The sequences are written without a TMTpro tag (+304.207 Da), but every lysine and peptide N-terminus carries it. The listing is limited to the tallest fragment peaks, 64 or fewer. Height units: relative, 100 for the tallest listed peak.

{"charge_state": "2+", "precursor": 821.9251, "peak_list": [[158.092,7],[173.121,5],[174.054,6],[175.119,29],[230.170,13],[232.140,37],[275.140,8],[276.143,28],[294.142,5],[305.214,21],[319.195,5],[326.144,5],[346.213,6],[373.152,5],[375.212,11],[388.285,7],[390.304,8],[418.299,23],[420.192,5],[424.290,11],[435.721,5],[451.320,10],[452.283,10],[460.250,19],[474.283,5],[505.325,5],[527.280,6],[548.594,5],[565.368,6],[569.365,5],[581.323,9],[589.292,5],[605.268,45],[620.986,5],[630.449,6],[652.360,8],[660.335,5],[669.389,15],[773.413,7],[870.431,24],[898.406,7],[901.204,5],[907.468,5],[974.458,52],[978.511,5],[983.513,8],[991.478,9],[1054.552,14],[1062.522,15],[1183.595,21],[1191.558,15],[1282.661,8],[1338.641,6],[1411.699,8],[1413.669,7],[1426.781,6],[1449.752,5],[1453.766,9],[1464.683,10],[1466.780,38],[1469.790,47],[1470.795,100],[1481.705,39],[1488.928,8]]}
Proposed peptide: FEAW(+31.99)LAEVEGR
Confidence in the match: 0.90
Mods: dioxidation on W4
Formula: C68[13C]7H112N16[15N]2O23
Calculated monoisotopic mass: 1641.8323 Da
Precursor error: +2.0 ppm
Protein: Formin-binding protein 1 (Fnbp1, Q80TY0)
Protein's organism: Mus musculus
Precursor neutral mass: 1641.836 Da
Residues whose order the peaks leave open: none
Annotated peaks: y8-NH3 at 974.458 | y2 at 232.140 | y1 at 175.119 | b4 at 870.431 | b7 at 1183.595 | intact tag at 305.214 | y4 at 460.250 | y9 at 1062.522 | y10 at 1191.558 | b6 at 1054.552 | a1 at 424.290 | b1 at 452.283 | b2 at 581.323 | y8 at 991.478 | b8 at 1282.661 | b5 at 983.513 | b9 at 1411.699 | b3 at 652.360 | y7 at 773.413 | y1-NH3 at 158.092 | y6 at 660.335 | y5 at 589.292

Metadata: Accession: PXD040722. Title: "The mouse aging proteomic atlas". organism=Mus musculus. Sample details: strain: C57BL/6J; genotype: wild type; mixed in run: ages 6, 15, 24 and 30 months. The proteins had been digested by trypsin. Source instrument: Orbitrap Fusion Lumos.